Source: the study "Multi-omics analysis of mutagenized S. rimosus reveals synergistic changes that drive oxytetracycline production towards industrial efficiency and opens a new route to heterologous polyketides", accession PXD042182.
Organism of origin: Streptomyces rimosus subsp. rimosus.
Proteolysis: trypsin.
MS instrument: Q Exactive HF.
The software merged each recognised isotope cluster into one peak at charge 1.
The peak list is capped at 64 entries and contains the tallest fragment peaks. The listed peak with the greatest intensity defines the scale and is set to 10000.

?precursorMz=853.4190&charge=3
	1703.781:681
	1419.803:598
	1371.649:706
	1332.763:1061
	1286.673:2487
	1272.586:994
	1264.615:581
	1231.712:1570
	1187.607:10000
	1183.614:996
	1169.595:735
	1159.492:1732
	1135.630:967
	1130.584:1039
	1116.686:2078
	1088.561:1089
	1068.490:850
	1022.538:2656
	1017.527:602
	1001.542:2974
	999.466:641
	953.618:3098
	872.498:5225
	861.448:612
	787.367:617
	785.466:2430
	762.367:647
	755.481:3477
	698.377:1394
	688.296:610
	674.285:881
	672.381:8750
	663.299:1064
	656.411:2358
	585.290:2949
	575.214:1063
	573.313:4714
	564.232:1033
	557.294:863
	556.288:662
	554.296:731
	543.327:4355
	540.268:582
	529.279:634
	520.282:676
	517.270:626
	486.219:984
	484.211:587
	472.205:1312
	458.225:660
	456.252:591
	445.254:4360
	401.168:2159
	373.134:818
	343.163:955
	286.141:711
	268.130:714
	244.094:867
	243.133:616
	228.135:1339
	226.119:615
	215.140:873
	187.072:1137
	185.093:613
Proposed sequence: IEDGAVIGDEC(+57.02)LVGEESIVQGNVR 99%
PTMs: carbamidomethylation on C11 | Molecular formula: C106H176N30O41S | Calculated mass: 2557.2330 Da | Cleavages seen: 15 of 23 | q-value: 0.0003 | From protein: D-glycero-alpha-D-manno-heptose 1-phosphate guanylyltransferase (hddC2, A0ABY3ZGF4) | Location: 334-357 | Organism: Streptomyces rimosus
What each peak is:
GE internal	187.07
a2	215.14
VQ internal	228.14
b2	243.13
DGA internal	244.09
IGD internal	286.14
DGAV internal	343.16
EDGA internal	373.13
y4	445.25
a5	458.23
b5	486.22
y5-NH3	556.29
a6	557.29
y5	573.31
b6	585.29
y6	672.38
b7	698.38
y7	785.47
y8	872.50
b10	999.47
y9	1001.54
y10	1130.58
b11	1159.49
y11-H2O	1169.60
y11	1187.61
b12	1272.59
y12	1286.67
b13	1371.65